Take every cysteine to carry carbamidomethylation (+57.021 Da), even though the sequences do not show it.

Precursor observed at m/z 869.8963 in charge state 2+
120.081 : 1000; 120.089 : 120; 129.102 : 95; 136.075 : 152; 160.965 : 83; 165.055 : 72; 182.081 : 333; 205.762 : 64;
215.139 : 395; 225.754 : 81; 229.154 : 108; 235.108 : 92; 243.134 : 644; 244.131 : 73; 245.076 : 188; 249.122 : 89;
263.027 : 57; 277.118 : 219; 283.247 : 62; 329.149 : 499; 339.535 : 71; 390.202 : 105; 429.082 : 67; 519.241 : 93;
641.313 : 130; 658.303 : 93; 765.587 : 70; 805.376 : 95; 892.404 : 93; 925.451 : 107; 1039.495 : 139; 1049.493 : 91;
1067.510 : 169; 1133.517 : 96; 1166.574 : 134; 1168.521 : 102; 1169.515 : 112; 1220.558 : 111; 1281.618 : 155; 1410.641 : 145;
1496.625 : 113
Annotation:
y1	182.081
y2	329.149
y9	1133.517
y10	1220.558
b2	243.134
b3	390.202
b4	519.241
b9	1067.510
b10	1166.574
b11	1281.618
b11^2	641.313
b12	1410.641
b9-H2O	1049.493
a2	215.139
internal SF	235.108
internal DK	244.131
internal DE	245.076
internal EF-CO	249.122
internal EF	277.118
imm F	120.081
imm Y	136.075
Top hit: IEFESFDKAVDEFY (confidence 0.99)
PTMs: none

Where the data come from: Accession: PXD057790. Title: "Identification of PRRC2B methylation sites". Material from Homo sapiens was analysed. Conditions of this sample: strain: HEK 293T; extract: chymotrypsin digest. For digestion, chymotrypsin was used. MS/MS on Q Exactive, fragmentation by HCD.